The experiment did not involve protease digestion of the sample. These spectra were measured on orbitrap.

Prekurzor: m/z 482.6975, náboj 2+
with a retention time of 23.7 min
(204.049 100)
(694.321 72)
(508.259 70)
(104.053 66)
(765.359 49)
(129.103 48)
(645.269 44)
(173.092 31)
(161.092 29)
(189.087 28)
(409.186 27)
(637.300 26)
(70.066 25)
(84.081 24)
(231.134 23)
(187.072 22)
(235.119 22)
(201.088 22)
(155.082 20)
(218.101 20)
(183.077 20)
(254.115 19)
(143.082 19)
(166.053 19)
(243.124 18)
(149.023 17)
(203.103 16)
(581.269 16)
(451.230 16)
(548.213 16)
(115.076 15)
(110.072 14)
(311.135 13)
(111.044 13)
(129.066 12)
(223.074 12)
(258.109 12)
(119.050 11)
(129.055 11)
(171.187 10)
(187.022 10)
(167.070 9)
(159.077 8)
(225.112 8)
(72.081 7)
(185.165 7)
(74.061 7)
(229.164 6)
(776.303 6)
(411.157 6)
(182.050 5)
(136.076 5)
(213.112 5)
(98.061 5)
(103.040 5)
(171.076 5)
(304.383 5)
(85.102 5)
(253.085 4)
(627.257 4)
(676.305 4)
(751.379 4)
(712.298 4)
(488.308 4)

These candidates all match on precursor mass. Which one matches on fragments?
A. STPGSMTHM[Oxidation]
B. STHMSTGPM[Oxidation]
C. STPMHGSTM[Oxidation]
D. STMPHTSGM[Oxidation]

The answer is STMPHTSGM[Oxidation], option D. Matched b and y ions by option: 3 for A, 4 for B, 5 for C and 7 for D.

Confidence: confident
Assignments:
70.066  immonium P
74.061  immonium T
104.053  immonium M
110.072  immonium H
159.077  y2-64
161.092  a2
166.053  y1
171.076  b2-18
189.087  b2
223.074  y2
411.157  y4
548.213  y5
581.269  y6-64
627.257  y6-18
645.269  y6
776.303  y7